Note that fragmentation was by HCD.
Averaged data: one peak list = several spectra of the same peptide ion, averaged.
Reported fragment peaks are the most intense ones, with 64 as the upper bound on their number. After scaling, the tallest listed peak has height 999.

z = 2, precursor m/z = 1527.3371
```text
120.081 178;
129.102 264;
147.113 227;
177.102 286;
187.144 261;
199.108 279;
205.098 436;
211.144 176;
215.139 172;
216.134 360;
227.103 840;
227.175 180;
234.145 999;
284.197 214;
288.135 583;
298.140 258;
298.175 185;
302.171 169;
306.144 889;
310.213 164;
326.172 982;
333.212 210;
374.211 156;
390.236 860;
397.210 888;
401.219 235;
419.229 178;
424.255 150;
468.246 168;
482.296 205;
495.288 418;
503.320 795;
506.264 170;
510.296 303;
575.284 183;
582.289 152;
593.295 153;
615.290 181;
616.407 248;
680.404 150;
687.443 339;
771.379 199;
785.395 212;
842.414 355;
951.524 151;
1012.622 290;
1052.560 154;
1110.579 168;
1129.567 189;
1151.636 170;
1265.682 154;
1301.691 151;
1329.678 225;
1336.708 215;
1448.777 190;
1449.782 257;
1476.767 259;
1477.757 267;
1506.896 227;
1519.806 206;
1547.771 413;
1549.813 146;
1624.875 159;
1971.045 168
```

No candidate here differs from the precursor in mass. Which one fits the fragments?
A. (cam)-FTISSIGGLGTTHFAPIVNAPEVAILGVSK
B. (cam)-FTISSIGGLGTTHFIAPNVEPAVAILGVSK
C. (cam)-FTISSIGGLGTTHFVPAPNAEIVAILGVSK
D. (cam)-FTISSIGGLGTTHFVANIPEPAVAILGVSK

A, sequence (cam)-FTISSIGGLGTTHFAPIVNAPEVAILGVSK. The b and y ion matches total 18 for A, 15 for B, 14 for C and 15 for D.

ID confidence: 0.99
Assignments: 120.081 [imm F]; 129.102 [y1-H2O]; 147.113 [y1]; 177.102 [a1]; 187.144 [internal TI-CO]; 199.108 [internal PE-CO]; 205.098 [b1]; 211.144 [internal PI]; 215.139 [internal TI]; 216.134 [y2-H2O]; 227.103 [internal PE]; 227.175 [internal IL]; 234.145 [y2]; 284.197 [internal VAI]; 288.135 [b2-H2O]; 298.140 [internal APE]; 302.171 [internal TIS]; 306.144 [b2]; 310.213 [internal PIV]; 326.172 [internal PEV]; 333.212 [y3]; 390.236 [y4]; 397.210 [internal APEV]; 401.219 [b3-H2O]; 419.229 [b3]; 424.255 [internal PIVN]; 495.288 [internal PIVNA]; 503.320 [y5]; 506.264 [b4]; 510.296 [internal PEVAI]; 575.284 [b5-H2O]; 593.295 [b5]; 616.407 [y6]; 687.443 [y7]; 1012.622 [y10]; 1052.560 [y21-NH3 2+]; 1265.682 [y26-H2O 2+]; 1301.691 [a13]; 1329.678 [b13]; 1448.777 [a14]; 1449.782 [a14 13C]; 1476.767 [b14]; 1477.757 [b14 13C]; 1506.896 [y15]; 1519.806 [a15]; 1547.771 [b15]; 1971.045 [b19]